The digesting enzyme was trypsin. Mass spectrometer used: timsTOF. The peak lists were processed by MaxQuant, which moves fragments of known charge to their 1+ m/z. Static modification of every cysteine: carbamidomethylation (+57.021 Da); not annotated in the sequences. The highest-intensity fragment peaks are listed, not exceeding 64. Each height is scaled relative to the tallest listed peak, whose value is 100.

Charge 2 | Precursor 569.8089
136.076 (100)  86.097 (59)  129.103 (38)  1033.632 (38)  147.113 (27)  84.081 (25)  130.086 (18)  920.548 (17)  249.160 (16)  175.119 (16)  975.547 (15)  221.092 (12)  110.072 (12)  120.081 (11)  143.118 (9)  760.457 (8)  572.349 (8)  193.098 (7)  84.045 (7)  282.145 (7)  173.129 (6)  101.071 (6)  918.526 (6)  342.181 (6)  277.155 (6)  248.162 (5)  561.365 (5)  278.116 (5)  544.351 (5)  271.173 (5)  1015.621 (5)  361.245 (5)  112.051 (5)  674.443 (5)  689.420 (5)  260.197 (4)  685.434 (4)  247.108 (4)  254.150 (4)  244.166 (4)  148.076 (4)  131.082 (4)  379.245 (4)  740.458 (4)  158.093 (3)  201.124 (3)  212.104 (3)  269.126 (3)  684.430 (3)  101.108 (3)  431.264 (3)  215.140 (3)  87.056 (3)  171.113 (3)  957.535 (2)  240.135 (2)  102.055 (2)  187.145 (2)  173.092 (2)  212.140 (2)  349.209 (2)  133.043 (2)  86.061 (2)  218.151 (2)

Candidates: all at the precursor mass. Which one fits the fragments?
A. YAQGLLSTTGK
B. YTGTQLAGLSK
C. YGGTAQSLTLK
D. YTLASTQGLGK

The peptide is YGGTAQSLTLK (C). How many b and y ions does each candidate match? 2 for A, 2 for B, 10 for C and 2 for D.

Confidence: near certain
Peaks accounted for: Q-NH3 immonium at 84.045 | K-NH3 immonium at 84.081 | L/I immonium at 86.097 | Q immonium at 101.071 | K immonium at 101.108 | y(1)-H2O at 129.103 | y(1)-NH3 at 130.086 | Y immonium at 136.076 | y(1) at 147.113 | int. TA at 173.092 | int. SL-CO at 173.129 | int. LT-CO at 187.145 | a(2) at 193.098 | int. SL at 201.124 | int. LT at 215.140 | b(2) at 221.092 | y(2) at 260.197 | b(3) at 278.116 | y(3) at 361.245 | y(5) at 561.365 | y(6) at 689.420 | y(7) at 760.457 | y(9) at 918.526 | y(10)-H2O at 957.535 | y(10) at 975.547